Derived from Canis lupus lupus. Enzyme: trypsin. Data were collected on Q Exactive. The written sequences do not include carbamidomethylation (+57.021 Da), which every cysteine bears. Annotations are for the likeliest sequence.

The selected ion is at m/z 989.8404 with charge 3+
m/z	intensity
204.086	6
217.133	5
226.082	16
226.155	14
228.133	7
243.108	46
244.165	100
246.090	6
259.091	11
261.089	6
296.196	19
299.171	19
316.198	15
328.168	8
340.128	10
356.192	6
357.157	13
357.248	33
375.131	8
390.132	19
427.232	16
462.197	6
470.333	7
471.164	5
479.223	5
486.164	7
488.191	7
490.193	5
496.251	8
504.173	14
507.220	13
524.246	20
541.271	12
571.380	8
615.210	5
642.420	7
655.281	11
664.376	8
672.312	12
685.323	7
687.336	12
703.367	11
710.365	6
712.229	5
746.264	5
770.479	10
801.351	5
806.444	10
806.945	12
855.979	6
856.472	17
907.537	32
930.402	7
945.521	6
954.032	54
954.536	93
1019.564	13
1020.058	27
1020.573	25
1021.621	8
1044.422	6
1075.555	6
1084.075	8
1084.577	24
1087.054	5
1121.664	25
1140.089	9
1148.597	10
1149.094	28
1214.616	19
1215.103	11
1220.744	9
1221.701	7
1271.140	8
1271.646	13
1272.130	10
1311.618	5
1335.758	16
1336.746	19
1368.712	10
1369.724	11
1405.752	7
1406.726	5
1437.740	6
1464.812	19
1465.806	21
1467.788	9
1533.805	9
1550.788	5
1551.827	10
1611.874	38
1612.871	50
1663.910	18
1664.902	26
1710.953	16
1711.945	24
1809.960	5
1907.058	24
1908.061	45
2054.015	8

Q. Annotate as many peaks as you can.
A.
m/z 244.165: y2 +PK
m/z 357.248: y3 +L
m/z 470.333: y4 +I
m/z 571.380: y5 +T
m/z 642.420: y6 +A
m/z 770.479: y7 +Q
m/z 907.537: y8 +H
m/z 1121.664: y10 +TL
m/z 1220.744: y11 +V
m/z 1335.758: y12 +D
m/z 1464.812: y13 +E
m/z 1611.874: y14 +F
m/z 806.444: y14++
m/z 1710.953: y15 +V
m/z 855.979: y15++
m/z 1907.058: y17 +PV
m/z 954.032: y17++
m/z 1019.564: y18++ +M
m/z 1084.075: y19++ +E
m/z 1148.597: y20++ +E
m/z 1271.140: y22++ +NM
m/z 299.171: b3 +ALN
m/z 427.232: b4 +Q
m/z 541.271: b5 +N
m/z 672.312: b6 +M
m/z 801.351: b7 +E
m/z 930.402: b8 +E
m/z 226.155: y2-H2O
m/z 945.521: y17-NH3++
m/z 1075.555: y19-NH3++
m/z 1140.089: y20-NH3++
m/z 524.246: b5-NH3
m/z 655.281: b6-NH3
m/z 1044.422: b9-NH3
m/z 296.196: PVV internal
m/z 328.168: MPV internal
m/z 356.192: LNQ internal
m/z 375.131: NME internal
m/z 390.132: MEE internal
m/z 488.191: NQNM internal
m/z 504.173: NMEE internal
m/z 687.336: PVVFED internal
m/z 806.945: y14++ isotope
m/z 954.536: y17++ isotope
m/z 1020.058: y18++ isotope
m/z 1271.646: y22++ isotope
m/z 1465.806: y13 isotope
m/z 1612.871: y14 isotope
m/z 1711.945: y15 isotope
m/z 1908.061: y17 isotope

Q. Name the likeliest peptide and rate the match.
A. ALNQNMEEMPVVFEDVTLHQATILPK - 99%

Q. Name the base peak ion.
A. For m/z 244.165, the assignment is y2: the last 2 residues (PK), charge 1+.